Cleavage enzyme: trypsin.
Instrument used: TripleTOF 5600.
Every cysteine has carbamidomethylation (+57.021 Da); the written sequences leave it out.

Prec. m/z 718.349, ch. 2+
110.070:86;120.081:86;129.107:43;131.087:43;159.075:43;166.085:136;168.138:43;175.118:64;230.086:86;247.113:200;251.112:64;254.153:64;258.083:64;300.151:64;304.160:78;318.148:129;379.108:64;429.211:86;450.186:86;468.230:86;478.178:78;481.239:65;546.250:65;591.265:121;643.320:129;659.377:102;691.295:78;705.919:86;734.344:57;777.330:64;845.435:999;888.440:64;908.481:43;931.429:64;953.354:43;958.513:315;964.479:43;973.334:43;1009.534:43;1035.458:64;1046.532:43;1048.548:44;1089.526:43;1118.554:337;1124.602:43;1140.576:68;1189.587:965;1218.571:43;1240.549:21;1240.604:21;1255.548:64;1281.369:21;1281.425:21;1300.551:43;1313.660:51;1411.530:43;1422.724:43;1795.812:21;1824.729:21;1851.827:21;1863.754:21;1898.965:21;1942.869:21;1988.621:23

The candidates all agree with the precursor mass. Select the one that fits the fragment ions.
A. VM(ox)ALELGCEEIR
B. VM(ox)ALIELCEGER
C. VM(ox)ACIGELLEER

Option C. Matched b and y ions by option: 5 for A, 6 for B and 12 for C.

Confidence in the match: very high, 99%
Peak assignments:
175.118	y1+
304.160	y2+
659.377	y5+
845.435	y7+
958.513	y8+
1118.554	y9+
1189.587	y10+
247.113	b2+
318.148	b3+
478.178	b4+
591.265	b5+
777.330	b7+
450.186	a4+
379.108	internal M(ox)AC